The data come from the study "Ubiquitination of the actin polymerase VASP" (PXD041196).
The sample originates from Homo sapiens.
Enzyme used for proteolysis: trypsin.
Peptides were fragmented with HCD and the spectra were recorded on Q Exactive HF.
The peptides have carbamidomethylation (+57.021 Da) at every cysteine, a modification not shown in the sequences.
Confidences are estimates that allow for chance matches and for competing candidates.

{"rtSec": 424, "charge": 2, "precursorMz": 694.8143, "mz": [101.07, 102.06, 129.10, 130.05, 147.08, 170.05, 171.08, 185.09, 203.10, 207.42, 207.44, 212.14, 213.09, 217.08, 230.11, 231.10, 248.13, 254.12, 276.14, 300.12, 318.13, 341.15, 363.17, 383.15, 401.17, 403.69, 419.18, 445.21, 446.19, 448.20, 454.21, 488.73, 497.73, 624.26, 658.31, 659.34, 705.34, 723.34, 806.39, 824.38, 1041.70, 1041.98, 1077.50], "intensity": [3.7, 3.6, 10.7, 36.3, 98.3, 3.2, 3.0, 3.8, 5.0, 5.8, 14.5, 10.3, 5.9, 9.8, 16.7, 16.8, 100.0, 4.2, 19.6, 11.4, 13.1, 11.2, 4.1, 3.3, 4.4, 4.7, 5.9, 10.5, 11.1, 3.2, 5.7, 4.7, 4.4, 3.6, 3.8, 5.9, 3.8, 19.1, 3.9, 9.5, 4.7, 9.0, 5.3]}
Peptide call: M(+15.99)KSSSSVTTSETQ
Posterior probability: 99%
Alternative assignments: n/a
Elemental formula: C53H93N15O26S
Theoretical neutral mass: 1387.6137 Da
Precursor error: +0.3 ppm
Bonds covered: 7 of 12
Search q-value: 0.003
Source protein: Vasodilator-stimulated phosphoprotein (VASP, P50552)
Termini: one end was not made by the enzyme
Stretches of unproven order: M1-K2, T9-E11
Marked peaks:
- 248.13: y2
- 147.08: y1
- 130.05: y1-NH3
- 276.14: b2
- 723.34: b7
- 231.10: y2-NH3
- 230.11: y2-H2O
- 318.13: int TSE
- 300.12: int TSE-H2O
- 446.19: y4-H2O
- 212.14: b2-CH4SO
- 217.08: int SE
- 824.38: b8
- 419.18: int TTSE
- 659.34: b7-CH4SO
- 454.21: b9-H2O²⁺
- 1077.50: b11-CH4SO
- 203.10: int TT
- 403.69: b8-H2O²⁺
- 497.73: b10-H2O²⁺
- 363.17: b3
- 806.39: b8-H2O
- 185.09: int TT-H2O
- 101.07: immonium Q
- 624.26: b6
- 102.06: immonium E